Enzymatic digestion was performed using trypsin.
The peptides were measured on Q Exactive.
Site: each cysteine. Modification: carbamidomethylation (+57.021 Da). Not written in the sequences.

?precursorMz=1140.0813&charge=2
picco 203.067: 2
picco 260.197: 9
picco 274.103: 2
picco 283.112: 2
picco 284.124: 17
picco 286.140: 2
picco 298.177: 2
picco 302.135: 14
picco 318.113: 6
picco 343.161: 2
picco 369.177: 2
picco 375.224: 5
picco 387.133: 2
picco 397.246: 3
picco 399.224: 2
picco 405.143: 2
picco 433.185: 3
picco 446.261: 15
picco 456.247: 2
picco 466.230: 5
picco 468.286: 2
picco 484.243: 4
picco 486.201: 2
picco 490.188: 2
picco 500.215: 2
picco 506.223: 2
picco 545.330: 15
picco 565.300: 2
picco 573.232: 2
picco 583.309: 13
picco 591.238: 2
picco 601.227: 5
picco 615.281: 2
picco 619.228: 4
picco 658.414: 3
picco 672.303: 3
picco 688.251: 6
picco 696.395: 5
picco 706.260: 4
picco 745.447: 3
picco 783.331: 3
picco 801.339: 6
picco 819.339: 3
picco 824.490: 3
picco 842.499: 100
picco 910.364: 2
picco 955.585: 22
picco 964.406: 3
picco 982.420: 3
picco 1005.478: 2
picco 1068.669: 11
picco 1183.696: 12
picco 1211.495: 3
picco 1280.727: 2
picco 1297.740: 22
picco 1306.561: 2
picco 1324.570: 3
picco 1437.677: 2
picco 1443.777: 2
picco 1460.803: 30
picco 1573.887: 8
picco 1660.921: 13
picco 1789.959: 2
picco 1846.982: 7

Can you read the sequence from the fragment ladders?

Precursor record: m/z 1140.0813 | charge 2+ | neutral mass 2278.148 Da.

The y-ion series, read from the C-terminus, with a start of 19.018 (water plus a proton):
y2 260.197: +241.179 = a gap that could be K + L/I
y3 375.224: +115.027 = D
y4 446.261: +71.037 = A
y5 545.330: +99.069 = V
y6 658.414: +113.084 = L/I
y7 745.447: +87.033 = S
y8 842.499: +97.052 = P
y9 955.585: +113.086 = L/I
y10 1068.669: +113.084 = L/I
y11 1183.696: +115.027 = D
y12 1297.740: +114.044 = N
y13 1460.803: +163.063 = Y
y14 1573.887: +113.084 = L/I
y15 1660.921: +87.034 = S
y16 1789.959: +129.038 = E
y17 1846.982: +57.023 = G
Gap between the last y ion and the whole peptide (MH+): 432.17 = a gap (residues unknown)

b series, read from the N-terminus, starting from a proton (1.007):
b2 203.067: +202.060 = a gap that could be A + M, or D + S
b3 302.135: +99.068 = V
b 982.420: +680.285 = a gap (residues unknown)
b 1211.495: +229.075 = a gap that could be D + N
b 1324.570: +113.075 = L/I

Across the two ladders, b 302.135 to the complement of y 1846.982: 131.05 = M

The steps fix (202.060 Da)VMGESLYNDLLPSLVAD(241.179 Da), where a mass stands for residues that they leave open. L stands for leucine or isoleucine, which have the same mass.

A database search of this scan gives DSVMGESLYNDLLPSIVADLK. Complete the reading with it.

The gap of 202.060 is DS, calculated 202.059.
The gap of 241.179 is LK, calculated 241.179.
Its calculated mass is 2278.140 Da, and the precursor gives 2278.148.

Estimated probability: 99%
Ions assigned: b2 = 203.067 | y2 = 260.197 | internal GES = 274.103 | b3-H2O = 284.124 | internal VAD = 286.140 | internal LPS = 298.177 | b3 = 302.135 | internal MGE = 318.113 | internal NDL = 343.161 | y3 = 375.224 | internal PSIV = 397.246 | internal IVAD = 399.224 | internal MGES = 405.143 | y4 = 446.261 | internal NDLL = 456.247 | internal PSIVA = 468.286 | internal LYND = 506.223 | y5 = 545.330 | internal PSIVAD = 583.309 | b6-H2O = 601.227 | y6 = 658.414 | y7 = 745.447 | b8-H2O = 801.339 | y8-H2O = 824.490 | y8 = 842.499 | y9 = 955.585 | b9-H2O = 964.406 | b9 = 982.420 | y10 = 1068.669 | y11 = 1183.696 | b11 = 1211.495 | y12 = 1297.740 | b12-H2O = 1306.561 | b12 = 1324.570 | y13-NH3 = 1443.777 | y13 = 1460.803 | y14 = 1573.887 | y15 = 1660.921 | y16 = 1789.959 | y17 = 1846.982